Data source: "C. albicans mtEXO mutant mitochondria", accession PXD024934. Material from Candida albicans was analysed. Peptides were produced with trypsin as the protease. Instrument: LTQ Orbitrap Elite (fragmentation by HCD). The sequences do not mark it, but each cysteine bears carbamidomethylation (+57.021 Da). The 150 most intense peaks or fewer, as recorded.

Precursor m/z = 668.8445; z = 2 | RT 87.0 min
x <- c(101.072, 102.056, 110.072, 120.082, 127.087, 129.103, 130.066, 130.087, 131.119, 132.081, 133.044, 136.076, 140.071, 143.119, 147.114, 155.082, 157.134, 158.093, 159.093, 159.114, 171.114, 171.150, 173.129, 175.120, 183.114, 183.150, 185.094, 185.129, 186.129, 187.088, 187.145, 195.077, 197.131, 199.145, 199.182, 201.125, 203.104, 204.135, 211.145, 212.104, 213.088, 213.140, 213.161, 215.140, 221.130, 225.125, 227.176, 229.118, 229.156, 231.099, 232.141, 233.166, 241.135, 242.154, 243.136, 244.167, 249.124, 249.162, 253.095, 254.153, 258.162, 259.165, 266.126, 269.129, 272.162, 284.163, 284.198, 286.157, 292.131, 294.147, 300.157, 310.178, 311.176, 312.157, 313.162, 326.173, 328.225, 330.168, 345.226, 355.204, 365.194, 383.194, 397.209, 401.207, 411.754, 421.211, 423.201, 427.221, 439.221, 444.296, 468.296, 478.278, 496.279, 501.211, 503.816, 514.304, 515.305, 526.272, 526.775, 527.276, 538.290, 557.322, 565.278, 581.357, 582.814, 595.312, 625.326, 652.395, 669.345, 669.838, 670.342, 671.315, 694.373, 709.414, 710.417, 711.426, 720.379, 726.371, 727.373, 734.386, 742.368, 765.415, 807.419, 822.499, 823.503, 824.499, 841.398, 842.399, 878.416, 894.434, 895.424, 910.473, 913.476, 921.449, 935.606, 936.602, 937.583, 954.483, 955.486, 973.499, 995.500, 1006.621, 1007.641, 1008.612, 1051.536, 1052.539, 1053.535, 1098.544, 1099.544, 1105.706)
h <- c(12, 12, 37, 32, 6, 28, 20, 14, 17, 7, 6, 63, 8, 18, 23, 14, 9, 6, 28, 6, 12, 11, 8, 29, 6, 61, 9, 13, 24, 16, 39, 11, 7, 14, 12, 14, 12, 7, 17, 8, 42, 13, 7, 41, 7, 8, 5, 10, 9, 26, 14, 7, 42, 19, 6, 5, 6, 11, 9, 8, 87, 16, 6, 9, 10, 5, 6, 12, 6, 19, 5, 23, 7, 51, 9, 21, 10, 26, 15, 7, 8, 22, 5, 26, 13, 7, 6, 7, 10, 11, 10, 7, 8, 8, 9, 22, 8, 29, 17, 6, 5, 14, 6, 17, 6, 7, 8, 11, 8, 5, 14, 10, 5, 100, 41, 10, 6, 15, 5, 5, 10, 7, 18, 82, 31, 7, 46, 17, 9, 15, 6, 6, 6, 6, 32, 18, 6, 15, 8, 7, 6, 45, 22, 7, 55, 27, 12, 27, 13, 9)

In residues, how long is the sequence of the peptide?
It has 11 residues.

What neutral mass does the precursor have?
1335.674 Da, obtained as 2 × (m/z − 1.00728).

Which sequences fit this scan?
WVPIDTSVEYK (99%)

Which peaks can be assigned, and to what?
a2: 258.162
imm(Y): 136.076
y9: 1051.536
y7: 841.398
y9^2: 526.272
imm(W): 159.093
y1-H2O: 129.103
y9 isotope: 1052.539
y2: 310.178
y1: 147.114
PID internal: 326.173
y9^2 isotope: 526.775
y7 isotope: 842.399
a2 isotope: 259.165
y8: 954.483
y6: 726.371
y1-NH3: 130.087
y9 2nd isotope: 1053.535
imm(E): 102.056
b2: 286.157
y3: 439.221
y8 isotope: 955.486
y5: 625.326
PIDT internal: 427.221
y3-H2O: 421.211
y9^2 2nd isotope: 527.276
y6 isotope: 727.373
y4: 538.290
Likely interfering peptide: ETVALLGAHVLGR (2+, m/z 668.39): y1 175.120, b2 231.099, y2 232.141, b3 330.168, y3 345.226, b4 401.207, y4 444.296, y5 581.357, y6 652.395, y7 709.414, y8 822.499, y10 1006.621